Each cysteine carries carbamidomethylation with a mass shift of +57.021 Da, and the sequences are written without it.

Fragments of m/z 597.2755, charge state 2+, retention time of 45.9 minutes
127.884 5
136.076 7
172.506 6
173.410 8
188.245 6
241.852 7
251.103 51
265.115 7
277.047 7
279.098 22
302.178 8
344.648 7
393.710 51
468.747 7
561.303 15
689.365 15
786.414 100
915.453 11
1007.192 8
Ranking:
  DYEPQSELGR (0.90)
PTMs: none | Precursor mass error: +0.3 ppm | Intensity explained: 79% | Organism: Ferrimicrobium acidiphilum | Order taken from the database: D1-Y2, S6-R10
Assigned peaks:
ion	m/z
y(7)	786.41
a(2)	251.10
y(7)++	393.71
b(2)	279.10
y(5)	561.30
y(6)	689.37
y(8)	915.45
imm. Y	136.08

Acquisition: Species of origin: Ferrimicrobium acidiphilum DSM 19497. Recorded for this sample: strain: DSM 19497; material: cells. The digest was prepared with trypsin. The spectra come from Orbitrap Fusion, and fragmentation was by HCD.